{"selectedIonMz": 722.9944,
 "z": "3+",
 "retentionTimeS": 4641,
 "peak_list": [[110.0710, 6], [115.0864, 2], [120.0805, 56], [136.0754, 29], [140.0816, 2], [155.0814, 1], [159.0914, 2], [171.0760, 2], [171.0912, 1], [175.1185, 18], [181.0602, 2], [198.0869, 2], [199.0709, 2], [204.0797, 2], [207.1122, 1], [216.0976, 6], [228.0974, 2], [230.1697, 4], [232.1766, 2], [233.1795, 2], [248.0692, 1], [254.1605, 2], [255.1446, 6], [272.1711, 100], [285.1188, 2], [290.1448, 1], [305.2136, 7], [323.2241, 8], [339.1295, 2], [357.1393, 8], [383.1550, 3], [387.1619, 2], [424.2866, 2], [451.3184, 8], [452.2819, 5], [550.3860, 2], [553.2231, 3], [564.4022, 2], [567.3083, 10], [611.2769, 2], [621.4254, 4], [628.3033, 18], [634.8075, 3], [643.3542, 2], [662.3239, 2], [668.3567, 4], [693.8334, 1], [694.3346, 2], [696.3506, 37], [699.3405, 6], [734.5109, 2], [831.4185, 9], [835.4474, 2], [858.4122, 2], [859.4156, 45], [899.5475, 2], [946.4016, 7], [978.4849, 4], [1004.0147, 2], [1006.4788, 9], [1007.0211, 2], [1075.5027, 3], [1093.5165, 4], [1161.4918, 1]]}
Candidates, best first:
- (tmtpro)-FDEYFSQSC(cam)APGSDPR - very strong, 99%
Chemical formula: C88[13C]7H136N22[15N]2O32S; Calculated monoisotopic mass: 2165.9649 Da; Mass error: -1.6 ppm; Cleavages seen: 11 of 15; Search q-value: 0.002; Source protein: Lactotransferrin (LTF, P02788); Location: 504-519; Order not shown by the fragments: S8-C9, P11-D14
Marked peaks:
120.0805	Imm-F
136.0754	Imm-Y
155.0814	internal PG
175.1185	y1
198.0869	internal SQ-H2O
216.0976	internal SQ
248.0692	internal SC(cam)
254.1605	y2-H2O
255.1446	y2-NH3
272.1711	y2
305.2136	intact tag
357.1393	internal PGSD
424.2866	a1
452.2819	b1
567.3083	b2
611.2769	y6-NH3
628.3033	y6
668.3567	a3
696.3506	b3
699.3405	y7
831.4185	a4
859.4156	b4
946.4016	y9
978.4849	a5
1006.4788	b5
1075.5027	b6-H2O
1093.5165	b6
1161.4918	y11

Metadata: The biological material was derived from Homo sapiens. Digestion protease: trypsin. MS2 spectra: HCD, acquired on Orbitrap Exploris 480.